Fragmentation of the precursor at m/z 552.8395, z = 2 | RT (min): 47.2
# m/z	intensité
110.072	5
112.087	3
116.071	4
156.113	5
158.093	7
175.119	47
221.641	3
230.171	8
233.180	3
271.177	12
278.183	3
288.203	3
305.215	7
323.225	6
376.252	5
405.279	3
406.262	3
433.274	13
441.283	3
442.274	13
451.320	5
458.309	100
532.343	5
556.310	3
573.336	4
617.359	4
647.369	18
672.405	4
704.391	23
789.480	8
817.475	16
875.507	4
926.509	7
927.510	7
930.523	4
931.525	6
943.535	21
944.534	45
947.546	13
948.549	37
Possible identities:
* (+304.21)-QVDGLIR (0.99)
Modifications: a TMTpro tag on the N-terminus
Calculated mass: 1103.6623 Da
Precursor error: +1.9 ppm
Fragment assignments: y1 (175.12), y2 (288.20), y4 (458.31), y5 (573.34), y6 (672.41), b1 (433.27), b2 (532.34), b3 (647.37), b4 (704.39), b5 (817.48), y1-17 (158.09), y2-17 (271.18), y4-17 (441.28), y5-17 (556.31), a1 (405.28), a5 (789.48), imm(R-17) (112.09), cleaved tag (305.22)

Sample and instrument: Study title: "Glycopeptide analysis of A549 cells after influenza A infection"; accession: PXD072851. The proteins had been digested by trypsin. Fragmented using HCD.